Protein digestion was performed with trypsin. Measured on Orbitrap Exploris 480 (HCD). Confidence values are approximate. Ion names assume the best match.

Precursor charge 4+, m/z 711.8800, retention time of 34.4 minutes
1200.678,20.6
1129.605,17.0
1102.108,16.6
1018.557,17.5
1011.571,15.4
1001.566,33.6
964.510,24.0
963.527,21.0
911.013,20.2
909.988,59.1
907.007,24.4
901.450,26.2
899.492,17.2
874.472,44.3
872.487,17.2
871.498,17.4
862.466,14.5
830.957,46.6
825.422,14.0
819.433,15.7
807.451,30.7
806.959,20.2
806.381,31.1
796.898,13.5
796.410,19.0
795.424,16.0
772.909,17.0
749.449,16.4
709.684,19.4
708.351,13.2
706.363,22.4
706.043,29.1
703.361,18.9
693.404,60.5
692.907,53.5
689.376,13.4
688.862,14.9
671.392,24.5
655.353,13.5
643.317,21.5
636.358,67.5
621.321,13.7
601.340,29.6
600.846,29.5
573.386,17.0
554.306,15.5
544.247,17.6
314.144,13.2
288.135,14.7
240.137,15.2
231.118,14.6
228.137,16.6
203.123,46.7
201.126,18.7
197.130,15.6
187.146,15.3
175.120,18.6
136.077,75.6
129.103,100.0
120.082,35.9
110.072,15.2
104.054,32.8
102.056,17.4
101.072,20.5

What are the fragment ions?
{"immonium Q": 101.072, "immonium E": 102.056, "immonium M": 104.054, "immonium Y": 136.077, "y1+": 175.120, "a2+": 203.123, "b2+": 231.118, "b5+": 544.247, "y5+": 573.386, "y11++": 600.846, "y12++": 636.358, "b6+": 643.317, "y6-NH3+": 671.392, "y13++": 692.907, "y13++ isotope": 693.404, "y14++": 749.449, "b7+": 806.381, "y15++": 806.959, "y16-NH3++": 862.466, "b8-H2O+": 901.450, "y18++": 963.527, "y19-NH3++": 1011.571, "y11+": 1200.678}

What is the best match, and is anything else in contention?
{"MVDTPVYLNAQDILAAQAEIDAKAKR": "99%"}